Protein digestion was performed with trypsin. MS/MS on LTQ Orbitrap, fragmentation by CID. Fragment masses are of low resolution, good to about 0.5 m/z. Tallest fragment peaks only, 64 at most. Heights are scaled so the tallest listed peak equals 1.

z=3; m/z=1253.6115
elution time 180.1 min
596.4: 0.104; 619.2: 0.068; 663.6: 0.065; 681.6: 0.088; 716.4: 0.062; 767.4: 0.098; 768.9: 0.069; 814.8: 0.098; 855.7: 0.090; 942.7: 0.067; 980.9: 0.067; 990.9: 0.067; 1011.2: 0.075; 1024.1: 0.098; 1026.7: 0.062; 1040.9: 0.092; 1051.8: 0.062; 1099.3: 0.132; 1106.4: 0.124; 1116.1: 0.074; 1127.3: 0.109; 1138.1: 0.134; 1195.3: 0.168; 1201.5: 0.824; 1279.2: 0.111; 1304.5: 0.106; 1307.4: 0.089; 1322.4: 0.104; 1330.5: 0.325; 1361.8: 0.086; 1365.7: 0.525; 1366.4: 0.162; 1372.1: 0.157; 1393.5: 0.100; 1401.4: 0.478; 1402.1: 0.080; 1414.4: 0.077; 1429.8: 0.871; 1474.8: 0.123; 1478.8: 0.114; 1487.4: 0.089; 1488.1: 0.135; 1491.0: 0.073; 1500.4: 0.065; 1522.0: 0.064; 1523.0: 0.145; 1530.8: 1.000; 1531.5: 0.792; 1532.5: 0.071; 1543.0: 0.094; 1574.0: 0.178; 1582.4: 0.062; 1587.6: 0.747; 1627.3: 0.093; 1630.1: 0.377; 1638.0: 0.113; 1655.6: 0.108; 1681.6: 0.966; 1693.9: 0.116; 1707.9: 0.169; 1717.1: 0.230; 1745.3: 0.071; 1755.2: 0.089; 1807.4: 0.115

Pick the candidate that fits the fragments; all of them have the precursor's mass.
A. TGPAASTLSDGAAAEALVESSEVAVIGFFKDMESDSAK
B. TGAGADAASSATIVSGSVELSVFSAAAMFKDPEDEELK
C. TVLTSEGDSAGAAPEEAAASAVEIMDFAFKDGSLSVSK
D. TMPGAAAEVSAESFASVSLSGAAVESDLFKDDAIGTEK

Result: A, TGPAASTLSDGAAAEALVESSEVAVIGFFKDMESDSAK. Matches among the b and y ions: 20 for A, 2 for B, 4 for C and 4 for D.

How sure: almost certain, 99%
Assigned peaks: b8-H2O or y12++ (681.6) | y7 (767.4) | y18++ (980.9) | y19++ (1024.1) | y21++ (1138.1) | y11 (1304.5) | y25++ (1330.5) | y12 (1361.8) | y26++ (1365.7) | y27++ (1401.4) | y28++ (1429.8) | y13 (1474.8) | y29++ (1487.4) | y30-H2O++ (1522.0) | y30++ (1530.8) | y14 (1574.0) | y31++ (1587.6) | y32++ (1638.0) | y33++ (1681.6) | y34++ (1717.1)